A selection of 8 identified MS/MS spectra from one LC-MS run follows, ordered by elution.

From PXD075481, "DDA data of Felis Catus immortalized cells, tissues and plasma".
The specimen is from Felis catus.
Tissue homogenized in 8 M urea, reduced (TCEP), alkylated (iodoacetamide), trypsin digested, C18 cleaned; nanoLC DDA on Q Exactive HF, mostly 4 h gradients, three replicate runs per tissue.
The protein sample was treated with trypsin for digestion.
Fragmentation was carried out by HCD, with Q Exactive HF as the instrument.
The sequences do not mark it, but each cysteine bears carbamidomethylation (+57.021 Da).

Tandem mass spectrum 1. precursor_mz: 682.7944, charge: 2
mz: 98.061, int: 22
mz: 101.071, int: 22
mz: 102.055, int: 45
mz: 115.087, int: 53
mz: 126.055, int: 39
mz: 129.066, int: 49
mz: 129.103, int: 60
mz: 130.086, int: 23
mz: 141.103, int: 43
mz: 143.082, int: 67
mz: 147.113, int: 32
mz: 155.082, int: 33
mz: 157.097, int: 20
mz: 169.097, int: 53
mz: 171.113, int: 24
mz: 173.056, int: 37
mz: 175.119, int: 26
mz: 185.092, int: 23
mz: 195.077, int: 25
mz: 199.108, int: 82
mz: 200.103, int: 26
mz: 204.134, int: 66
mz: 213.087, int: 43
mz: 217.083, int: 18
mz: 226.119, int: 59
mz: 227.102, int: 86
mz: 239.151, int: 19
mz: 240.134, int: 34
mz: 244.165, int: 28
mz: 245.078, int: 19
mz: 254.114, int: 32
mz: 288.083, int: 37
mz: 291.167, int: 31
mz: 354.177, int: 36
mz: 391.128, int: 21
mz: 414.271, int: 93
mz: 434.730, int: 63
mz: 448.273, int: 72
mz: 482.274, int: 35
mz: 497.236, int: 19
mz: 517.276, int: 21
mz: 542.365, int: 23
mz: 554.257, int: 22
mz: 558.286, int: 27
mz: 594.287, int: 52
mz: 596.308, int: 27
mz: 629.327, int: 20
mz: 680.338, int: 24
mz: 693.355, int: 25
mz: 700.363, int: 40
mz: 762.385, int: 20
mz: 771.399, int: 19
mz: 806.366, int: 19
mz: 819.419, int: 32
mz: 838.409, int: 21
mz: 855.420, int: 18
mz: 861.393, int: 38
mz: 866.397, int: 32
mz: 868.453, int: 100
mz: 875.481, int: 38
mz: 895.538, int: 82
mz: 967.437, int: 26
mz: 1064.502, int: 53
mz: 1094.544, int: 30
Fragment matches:
ion	m/z
immonium E	102.055
y1-18	129.103
y1-17	130.086
y1	147.113
b2	173.056
y2	204.134
b3	288.083
y3	291.167
y9	819.419
Top candidate: DGDEEGATADLSGK 90%
Precursor error: +0.2 ppm
Protein: Sacsin molecular chaperone (SACS, A0ABI7Y299)
Probably mixed in: AAEPEPAAAAGDAPK (2+, m/z 683.32): b2 143.082, y2 244.165, y6 558.286, y7 629.327, y8 700.363, y9 771.399, y10 868.453, y12 1094.544

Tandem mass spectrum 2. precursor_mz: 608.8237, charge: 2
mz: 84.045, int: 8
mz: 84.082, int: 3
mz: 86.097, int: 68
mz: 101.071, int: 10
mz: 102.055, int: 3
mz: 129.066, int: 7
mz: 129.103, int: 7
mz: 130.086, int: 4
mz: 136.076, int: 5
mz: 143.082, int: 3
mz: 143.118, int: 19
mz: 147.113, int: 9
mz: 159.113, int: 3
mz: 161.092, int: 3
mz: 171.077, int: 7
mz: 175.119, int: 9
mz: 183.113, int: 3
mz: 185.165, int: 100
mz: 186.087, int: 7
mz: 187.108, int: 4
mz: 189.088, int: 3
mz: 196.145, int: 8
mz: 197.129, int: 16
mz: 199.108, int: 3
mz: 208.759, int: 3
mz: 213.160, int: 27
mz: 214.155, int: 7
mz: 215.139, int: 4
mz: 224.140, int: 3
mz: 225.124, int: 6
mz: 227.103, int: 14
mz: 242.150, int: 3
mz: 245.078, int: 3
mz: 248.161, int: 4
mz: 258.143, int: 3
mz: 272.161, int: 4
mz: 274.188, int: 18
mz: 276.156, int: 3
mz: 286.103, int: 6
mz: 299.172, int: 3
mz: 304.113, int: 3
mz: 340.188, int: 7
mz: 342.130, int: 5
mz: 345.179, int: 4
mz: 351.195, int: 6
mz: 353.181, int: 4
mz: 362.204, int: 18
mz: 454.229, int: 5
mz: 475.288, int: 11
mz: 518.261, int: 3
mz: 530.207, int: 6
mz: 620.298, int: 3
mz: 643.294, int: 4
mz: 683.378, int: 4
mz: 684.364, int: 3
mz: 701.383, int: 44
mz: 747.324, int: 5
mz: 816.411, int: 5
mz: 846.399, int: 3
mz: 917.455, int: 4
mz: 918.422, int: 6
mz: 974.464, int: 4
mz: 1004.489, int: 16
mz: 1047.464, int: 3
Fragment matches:
ion	m/z
immonium E-18	84.045
immonium K-17	84.082
immonium L/I	86.097
immonium E	102.055
y1-18	129.103
y1-17	130.086
y1	147.113
internal-VS-28	159.113
internal-ST-28	161.092
internal-ST-18	171.077
a2	185.165
internal-VS	187.108
internal-ST	189.088
internal-PE-28	199.108
b2	213.160
internal-PE	227.103
y2	248.161
internal-STD-18	286.103
internal-STD	304.113
internal-PEI	340.188
internal-DPE	342.130
y3-17	345.179
y6^2	351.195
y3	362.204
internal-PEIN	454.229
y4	475.288
y6-18	683.378
y6-17	684.364
y6	701.383
y7	816.411
y8	917.455
y9	1004.489
Top candidate: LVSTDPEINTK 99%
Precursor error: -1.5 ppm
Protein: Nuclear migration protein nudC (NUDC, A0ABI8A7A7)

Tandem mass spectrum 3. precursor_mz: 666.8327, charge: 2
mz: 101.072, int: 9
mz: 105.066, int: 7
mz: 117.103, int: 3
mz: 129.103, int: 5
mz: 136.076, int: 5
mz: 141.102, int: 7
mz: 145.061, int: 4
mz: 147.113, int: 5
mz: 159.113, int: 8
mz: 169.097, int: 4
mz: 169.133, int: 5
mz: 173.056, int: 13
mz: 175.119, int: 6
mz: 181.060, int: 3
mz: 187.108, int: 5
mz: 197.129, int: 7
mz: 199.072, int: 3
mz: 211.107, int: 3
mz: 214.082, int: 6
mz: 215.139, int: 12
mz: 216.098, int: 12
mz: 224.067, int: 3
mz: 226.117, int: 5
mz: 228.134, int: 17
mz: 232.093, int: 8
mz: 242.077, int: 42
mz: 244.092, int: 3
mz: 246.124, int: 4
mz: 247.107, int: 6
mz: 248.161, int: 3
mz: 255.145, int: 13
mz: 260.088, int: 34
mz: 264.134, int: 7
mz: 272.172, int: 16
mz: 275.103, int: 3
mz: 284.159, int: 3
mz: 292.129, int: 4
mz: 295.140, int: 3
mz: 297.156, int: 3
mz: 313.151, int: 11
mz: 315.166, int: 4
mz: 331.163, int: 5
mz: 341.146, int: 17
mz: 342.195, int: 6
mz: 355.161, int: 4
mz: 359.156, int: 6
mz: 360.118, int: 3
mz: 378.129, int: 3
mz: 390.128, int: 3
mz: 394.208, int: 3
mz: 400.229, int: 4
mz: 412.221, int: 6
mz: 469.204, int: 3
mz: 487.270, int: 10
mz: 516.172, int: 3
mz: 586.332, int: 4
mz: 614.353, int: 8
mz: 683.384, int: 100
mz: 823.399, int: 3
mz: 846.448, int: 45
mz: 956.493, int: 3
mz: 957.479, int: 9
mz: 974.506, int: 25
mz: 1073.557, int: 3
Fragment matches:
ion	m/z
immonium Q	101.072
immonium Y	136.076
a2	145.061
internal-SV-28	159.113
internal-SV-18	169.097
internal-PV-28	169.133
b2	173.056
y1	175.119
internal-SV	187.108
internal-PV	197.129
internal-SQ	216.098
internal-QP	226.117
internal-VQ	228.134
a3	232.093
b3-18	242.077
y2-17	255.145
b3	260.088
internal-QY-28	264.134
y2	272.172
internal-PVS	284.159
internal-QY	292.129
internal-SQP-18	295.140
internal-SVQ-18	297.156
internal-SQP	313.151
internal-SVQ	315.166
a4	331.163
b4-18	341.146
y6^2	342.195
b4	359.156
y3	400.229
internal-PVSQ	412.221
b5-18	469.204
y5	586.332
y6	683.384
y7	846.448
y8-18	956.493
y8-17	957.479
y8	974.506
Top candidate: DGSVQYPVSQPR 99%
Precursor error: +2.9 ppm
Protein: Hyaluronan and proteoglycan link protein 4 (HAPLN4, A0ABI8ASM7)

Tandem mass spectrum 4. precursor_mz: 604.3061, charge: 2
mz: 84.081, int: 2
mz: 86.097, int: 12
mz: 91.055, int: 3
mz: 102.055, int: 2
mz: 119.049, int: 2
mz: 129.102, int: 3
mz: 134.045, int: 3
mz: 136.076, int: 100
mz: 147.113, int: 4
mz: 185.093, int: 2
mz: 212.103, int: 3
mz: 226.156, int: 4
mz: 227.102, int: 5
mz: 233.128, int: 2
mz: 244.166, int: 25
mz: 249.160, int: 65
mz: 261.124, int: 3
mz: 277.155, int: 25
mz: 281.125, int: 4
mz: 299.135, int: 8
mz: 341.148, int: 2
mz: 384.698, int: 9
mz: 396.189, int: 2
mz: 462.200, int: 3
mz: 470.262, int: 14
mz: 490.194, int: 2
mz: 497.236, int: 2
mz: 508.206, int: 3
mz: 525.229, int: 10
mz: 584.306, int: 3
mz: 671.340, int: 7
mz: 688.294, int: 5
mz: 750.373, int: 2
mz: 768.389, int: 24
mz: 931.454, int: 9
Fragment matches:
ion	m/z
immonium K-17	84.081
immonium L/I	86.097
immonium E	102.055
y1-18	129.102
immonium Y	136.076
y1	147.113
internal-PS	185.093
internal-NP	212.103
y2-18	226.156
internal-PE	227.102
internal-YP-28	233.128
y2	244.166
a2	249.160
internal-YP	261.124
b2	277.155
internal-PSN-18	281.125
internal-PSN	299.135
internal-NPE	341.148
y7^2	384.698
internal-PSNP	396.189
internal-YPSN	462.200
y4	470.262
internal-PSNPE	525.229
y5	584.306
y6	671.340
y7-18	750.373
y7	768.389
y8	931.454
Top candidate: YLYPSNPEPK 99%
Precursor error: +4.6 ppm

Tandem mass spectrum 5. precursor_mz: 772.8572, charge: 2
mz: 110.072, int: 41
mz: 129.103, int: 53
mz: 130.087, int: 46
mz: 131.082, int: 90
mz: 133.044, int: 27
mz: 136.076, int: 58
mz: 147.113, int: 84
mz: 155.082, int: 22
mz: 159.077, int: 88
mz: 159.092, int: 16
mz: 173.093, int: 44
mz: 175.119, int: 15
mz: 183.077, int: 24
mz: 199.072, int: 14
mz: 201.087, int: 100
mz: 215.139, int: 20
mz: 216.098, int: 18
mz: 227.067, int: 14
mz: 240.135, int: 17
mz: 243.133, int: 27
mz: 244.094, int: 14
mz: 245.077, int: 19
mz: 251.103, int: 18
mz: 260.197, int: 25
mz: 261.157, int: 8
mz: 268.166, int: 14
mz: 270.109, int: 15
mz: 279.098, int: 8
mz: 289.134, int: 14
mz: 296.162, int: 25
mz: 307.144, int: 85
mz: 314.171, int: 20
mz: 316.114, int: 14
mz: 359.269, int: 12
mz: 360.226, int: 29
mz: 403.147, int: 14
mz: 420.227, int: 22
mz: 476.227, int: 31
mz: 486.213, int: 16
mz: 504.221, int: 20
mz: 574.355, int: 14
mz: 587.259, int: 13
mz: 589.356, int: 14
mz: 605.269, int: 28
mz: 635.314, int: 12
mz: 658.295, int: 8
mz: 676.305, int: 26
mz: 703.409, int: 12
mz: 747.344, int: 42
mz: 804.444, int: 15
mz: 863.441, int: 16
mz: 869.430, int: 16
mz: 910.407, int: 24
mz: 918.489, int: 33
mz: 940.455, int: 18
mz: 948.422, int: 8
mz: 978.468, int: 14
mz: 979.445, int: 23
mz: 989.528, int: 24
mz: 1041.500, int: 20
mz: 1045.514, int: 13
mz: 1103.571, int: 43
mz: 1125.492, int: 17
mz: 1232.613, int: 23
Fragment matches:
ion	m/z
immonium H	110.072
y1-18	129.103
y1-17	130.087
immonium C(cam)	133.044
immonium Y	136.076
y1	147.113
y2-18	289.134
y2	307.144
y3	420.227
a5	476.227
b5-18	486.213
b5	504.221
b6-18	587.259
b6	605.269
y5	635.314
b7-18	658.295
b7	676.305
b8	747.344
b9	910.407
y8	940.455
y9	1041.500
b11	1125.492
Top candidate: [Gln->pyro-Glu]-QPASHTAAYSQLCK 99%
Precursor error: -5.9 ppm
Protein: Microtubule-associated protein (MAP4, A0ABI8AQW4)
Probably mixed in: EALENANTNTEVLK (2+, m/z 773.39): b2 201.087, y2 260.197, b3 314.171, y5 589.356, y7 804.444, y8 918.489, y9 989.528, y10 1103.571, y11 1232.613

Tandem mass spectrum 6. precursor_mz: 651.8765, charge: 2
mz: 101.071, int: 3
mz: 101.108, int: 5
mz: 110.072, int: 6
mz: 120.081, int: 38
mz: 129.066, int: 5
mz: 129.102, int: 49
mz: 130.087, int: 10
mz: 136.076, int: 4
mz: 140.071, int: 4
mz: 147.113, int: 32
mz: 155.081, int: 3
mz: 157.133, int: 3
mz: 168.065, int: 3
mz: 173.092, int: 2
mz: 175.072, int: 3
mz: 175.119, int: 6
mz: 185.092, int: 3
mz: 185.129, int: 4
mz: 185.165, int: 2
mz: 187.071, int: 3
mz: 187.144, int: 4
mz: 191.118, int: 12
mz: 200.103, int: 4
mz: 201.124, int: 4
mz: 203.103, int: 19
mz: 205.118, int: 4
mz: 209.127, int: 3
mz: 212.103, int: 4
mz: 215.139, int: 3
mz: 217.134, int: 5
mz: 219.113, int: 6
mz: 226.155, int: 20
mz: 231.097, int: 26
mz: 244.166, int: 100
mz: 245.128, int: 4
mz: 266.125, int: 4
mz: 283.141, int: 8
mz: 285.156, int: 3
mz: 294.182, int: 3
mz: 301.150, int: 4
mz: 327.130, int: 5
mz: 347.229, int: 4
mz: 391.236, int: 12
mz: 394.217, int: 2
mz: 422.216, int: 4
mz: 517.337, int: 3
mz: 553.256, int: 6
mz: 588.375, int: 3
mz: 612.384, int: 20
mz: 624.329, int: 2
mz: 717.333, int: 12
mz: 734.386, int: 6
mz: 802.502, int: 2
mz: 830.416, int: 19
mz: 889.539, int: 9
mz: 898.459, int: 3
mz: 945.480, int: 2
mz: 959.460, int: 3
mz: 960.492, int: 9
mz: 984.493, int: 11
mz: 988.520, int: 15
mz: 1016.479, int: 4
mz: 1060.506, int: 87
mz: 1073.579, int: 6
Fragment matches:
ion	m/z
a2	101.071
immonium K	101.108
b2	129.066
y1-18	129.102
y1-17	130.087
y1	147.113
b3	200.103
b4-18	283.141
b4	301.150
y3	347.229
y5	517.337
y6	588.375
y8	802.502
y9	889.539
Top candidate: AGATISTLAGLSLK 90%
Precursor error: -13.1 ppm
Protein: Dynactin subunit 4 (DCTN4, A0ABI7YEC5)
Probably mixed in: TEISFRPNDPK (2+, m/z 652.34): b2 231.097, y2 244.166, b6 734.386, b8 945.480, y8 960.492, b9 1060.506, y9 1073.579

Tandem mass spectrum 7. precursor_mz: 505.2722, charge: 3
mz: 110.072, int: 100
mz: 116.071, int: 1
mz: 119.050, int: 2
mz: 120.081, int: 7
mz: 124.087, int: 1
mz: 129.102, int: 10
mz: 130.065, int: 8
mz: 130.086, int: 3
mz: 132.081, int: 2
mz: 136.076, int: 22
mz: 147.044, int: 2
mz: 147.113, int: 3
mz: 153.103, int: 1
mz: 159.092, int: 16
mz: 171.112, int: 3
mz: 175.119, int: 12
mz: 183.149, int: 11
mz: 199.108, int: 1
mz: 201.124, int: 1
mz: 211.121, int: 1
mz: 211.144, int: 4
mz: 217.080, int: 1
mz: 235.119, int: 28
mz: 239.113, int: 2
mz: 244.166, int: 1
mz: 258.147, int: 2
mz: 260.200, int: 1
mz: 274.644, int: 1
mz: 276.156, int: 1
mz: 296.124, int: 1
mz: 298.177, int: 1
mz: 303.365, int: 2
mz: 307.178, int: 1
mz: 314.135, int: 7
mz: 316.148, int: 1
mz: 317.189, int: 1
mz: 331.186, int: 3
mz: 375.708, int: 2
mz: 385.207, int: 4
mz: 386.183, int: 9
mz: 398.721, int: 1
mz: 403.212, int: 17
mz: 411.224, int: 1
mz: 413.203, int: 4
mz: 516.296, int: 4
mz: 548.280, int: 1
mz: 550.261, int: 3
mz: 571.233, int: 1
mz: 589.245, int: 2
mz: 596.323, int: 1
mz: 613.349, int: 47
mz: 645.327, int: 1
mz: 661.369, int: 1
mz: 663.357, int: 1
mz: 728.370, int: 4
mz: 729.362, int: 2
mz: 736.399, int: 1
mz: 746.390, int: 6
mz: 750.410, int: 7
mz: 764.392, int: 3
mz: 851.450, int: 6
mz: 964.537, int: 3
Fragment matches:
ion	m/z
immonium H	110.072
internal-PT-28	171.112
y1	175.119
internal-PL-28	183.149
internal-PT	199.108
internal-PL	211.144
internal-TD	217.080
b2	235.119
internal-TH	239.113
internal-PTD-18	296.124
y5^2	307.178
internal-PTD	314.135
internal-TDV	316.148
y6^2	375.708
y3-17	386.183
y3	403.212
internal-PTDV	413.203
y4	516.296
b5	550.261
y5-17	596.323
y5	613.349
a7	736.399
b7-18	746.390
y6	750.410
b7	764.392
y7	851.450
y8	964.537
Top candidate: HPTDVLTHPLPMR 99%
Precursor error: +5.0 ppm
Protein: Zinc finger piccolo-type domain-containing protein (BSN, A0ABI7ZKT6)

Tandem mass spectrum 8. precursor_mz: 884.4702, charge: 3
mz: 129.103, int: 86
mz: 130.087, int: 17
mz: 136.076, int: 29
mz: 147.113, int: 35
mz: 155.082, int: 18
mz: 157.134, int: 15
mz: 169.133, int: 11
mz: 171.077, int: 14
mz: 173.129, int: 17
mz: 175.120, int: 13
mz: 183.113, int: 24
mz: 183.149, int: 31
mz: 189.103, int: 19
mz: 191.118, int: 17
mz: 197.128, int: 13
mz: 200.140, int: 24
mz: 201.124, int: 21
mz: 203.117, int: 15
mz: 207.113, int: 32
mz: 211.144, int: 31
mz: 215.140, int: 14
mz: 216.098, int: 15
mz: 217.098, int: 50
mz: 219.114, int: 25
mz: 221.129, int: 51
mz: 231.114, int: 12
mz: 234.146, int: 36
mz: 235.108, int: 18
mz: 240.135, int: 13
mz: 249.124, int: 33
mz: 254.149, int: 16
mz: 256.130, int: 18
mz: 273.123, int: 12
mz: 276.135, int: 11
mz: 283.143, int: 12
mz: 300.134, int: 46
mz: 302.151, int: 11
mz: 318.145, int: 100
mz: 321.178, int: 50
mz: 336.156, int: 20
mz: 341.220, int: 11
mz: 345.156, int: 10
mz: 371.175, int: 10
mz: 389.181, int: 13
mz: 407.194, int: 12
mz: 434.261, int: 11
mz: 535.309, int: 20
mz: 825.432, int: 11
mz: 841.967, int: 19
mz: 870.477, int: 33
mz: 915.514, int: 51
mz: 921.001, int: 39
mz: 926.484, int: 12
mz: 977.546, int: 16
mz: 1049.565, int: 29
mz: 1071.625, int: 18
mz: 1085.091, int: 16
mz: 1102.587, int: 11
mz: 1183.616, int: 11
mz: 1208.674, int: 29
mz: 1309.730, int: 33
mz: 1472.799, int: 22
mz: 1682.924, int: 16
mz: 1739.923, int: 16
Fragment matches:
ion	m/z
y1-18	129.103
y1-17	130.087
immonium Y	136.076
y1	147.113
internal-GP	155.082
internal-SI-28	173.129
internal-SI-18	183.113
internal-PL-28	183.149
internal-FA-28	191.118
internal-IT-18	197.128
internal-SI	201.124
a2	207.113
internal-PL	211.144
internal-IT	215.140
internal-AGS	216.098
b2-18	217.098
internal-FA	219.114
internal-TF-28	221.129
internal-TF-18	231.114
y2	234.146
b2	235.108
internal-TF	249.124
internal-TGP	256.130
internal-FAG	276.135
b3-18	318.145
y3	321.178
b3	336.156
internal-STFA	407.194
y4	434.261
y5	535.309
y15^2	841.967
y16^2	870.477
y9	915.514
y17^2	921.001
y18^2	977.546
y20^2	1049.565
y10	1071.625
y21^2	1085.091
y11	1208.674
y12	1309.730
y13	1472.799
y15	1682.924
Top candidate: FSTFAGSITGPLYTHRPPSVTISSK 99%
Precursor error: +5.0 ppm
Protein: Neurofilament medium polypeptide (NEFM, A0ABI7YX24)